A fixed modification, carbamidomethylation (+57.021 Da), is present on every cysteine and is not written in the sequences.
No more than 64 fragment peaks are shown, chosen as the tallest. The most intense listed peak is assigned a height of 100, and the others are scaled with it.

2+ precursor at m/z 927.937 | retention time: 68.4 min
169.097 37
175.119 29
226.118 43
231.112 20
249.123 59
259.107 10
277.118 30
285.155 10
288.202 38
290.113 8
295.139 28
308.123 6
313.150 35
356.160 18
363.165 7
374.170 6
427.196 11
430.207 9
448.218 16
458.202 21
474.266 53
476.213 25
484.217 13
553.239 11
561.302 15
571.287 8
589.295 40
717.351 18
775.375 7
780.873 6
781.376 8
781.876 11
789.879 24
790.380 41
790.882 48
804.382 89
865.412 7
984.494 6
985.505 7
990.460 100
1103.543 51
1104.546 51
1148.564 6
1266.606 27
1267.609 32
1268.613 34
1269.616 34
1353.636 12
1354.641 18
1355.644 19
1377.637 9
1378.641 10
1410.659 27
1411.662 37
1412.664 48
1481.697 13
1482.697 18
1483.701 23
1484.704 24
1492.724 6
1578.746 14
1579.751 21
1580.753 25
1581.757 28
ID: EFPAGSYLWSQDGEIR [99%]
Modifications: none; Chemical formula: C84H119N21O27; Intensity explained: 88%; Species: Escherichia coli; Neutral mass: 1853.859 Da
Matched peaks:
| m/z | ion |
|---|---|
| 175.119 | y1 |
| 288.202 | y2 |
| 474.266 | y4 |
| 589.295 | y5 |
| 717.351 | y6 |
| 804.382 | y7 |
| 990.460 | y8 |
| 1103.543 | y9 |
| 1266.606 | y10 |
| 1353.636 | y11 |
| 1410.659 | y12 |
| 1481.697 | y13 |
| 1578.746 | y14 |
| 789.879 | y14++ |
| 277.118 | b2 |
| 374.170 | b3 |
| 865.412 | b8 |
| 571.287 | y5-H2O |
| 780.873 | y14-H2O++ |
| 259.107 | b2-H2O |
| 356.160 | b3-H2O |
| 427.196 | b4-H2O |
| 484.217 | b5-H2O |
| 249.123 | a2 |
| 169.097 | int PA |
| 226.118 | int PAG |
| 290.113 | int GSY-H2O |
| 308.123 | int GSY |
| 313.150 | int PAGS |
| 476.213 | int PAGSY |
| 781.376 | y14-H2O++ M+1 |
| 781.876 | y14-H2O++ M+2 |
| 790.380 | y14++ M+1 |
| 790.882 | y14++ M+2 |
| 1104.546 | y9 M+1 |
| 1267.609 | y10 M+1 |
| 1268.613 | y10 M+2 |
| 1269.616 | y10 M+3 |
| 1354.641 | y11 M+1 |
| 1355.644 | y11 M+2 |
| 1411.662 | y12 M+1 |
| 1412.664 | y12 M+2 |
| 1482.697 | y13 M+1 |
| 1483.701 | y13 M+2 |
| 1484.704 | y13 M+3 |
| 1579.751 | y14 M+1 |
| 1580.753 | y14 M+2 |
| 1581.757 | y14 M+3 |

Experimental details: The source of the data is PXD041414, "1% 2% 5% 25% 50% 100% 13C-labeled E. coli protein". The specimen is from Escherichia coli. Experimental condition: material: cells; medium: M9 minimal medium with glucose; extract: TCA-acetone protein extract, FASP tryptic digest; treatment: 13C-glucose labelling; dose: 5% 13C atom abundance. Proteins were digested with trypsin. Tandem mass spectra were obtained on Orbitrap Fusion by means of HCD fragmentation.